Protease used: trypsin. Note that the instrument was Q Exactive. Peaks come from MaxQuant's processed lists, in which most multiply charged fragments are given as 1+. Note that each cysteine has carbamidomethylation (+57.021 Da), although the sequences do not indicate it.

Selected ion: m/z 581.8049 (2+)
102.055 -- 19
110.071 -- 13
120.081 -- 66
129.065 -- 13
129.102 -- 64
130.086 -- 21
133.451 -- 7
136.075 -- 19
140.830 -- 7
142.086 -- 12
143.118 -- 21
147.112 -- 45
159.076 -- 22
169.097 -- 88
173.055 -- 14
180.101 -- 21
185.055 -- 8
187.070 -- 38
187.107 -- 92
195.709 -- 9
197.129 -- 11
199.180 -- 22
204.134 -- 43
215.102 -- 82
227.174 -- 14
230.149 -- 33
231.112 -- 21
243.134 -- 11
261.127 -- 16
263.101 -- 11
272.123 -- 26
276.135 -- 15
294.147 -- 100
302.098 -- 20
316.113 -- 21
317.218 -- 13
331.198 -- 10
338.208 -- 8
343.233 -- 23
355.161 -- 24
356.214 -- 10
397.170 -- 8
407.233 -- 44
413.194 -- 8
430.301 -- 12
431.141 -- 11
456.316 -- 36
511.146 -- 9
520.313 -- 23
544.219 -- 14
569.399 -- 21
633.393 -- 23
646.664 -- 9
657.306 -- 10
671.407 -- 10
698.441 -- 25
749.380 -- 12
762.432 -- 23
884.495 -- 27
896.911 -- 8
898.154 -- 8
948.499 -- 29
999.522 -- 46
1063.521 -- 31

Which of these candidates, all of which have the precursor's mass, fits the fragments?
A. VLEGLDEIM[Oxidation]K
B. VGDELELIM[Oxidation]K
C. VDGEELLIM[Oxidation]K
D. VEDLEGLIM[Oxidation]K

Option: C; peptide: VDGEELLIM[Oxidation]K.

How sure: 0.99
Marked peaks:
294.15 → y2+
187.11 → a2+
215.10 → b2+
129.10 → y1-H2O+
147.11 → y1+
407.23 → y3+
456.32 → y4-CH4SO+
230.15 → y2-CH4SO+
1063.52 → y9+
948.50 → y8+
272.12 → b3+
698.44 → y6-CH4SO+
520.31 → y4+
633.39 → y5+
343.23 → y3-CH4SO+
762.43 → y6+
569.40 → y5-CH4SO+
316.11 → internal-GEE
130.09 → y1-NH3+
302.10 → internal-DGE
102.06 → E immonium
276.14 → y2-H2O+
431.14 → internal-DGEE
356.21 → internal-ELL
338.21 → internal-ELL-H2O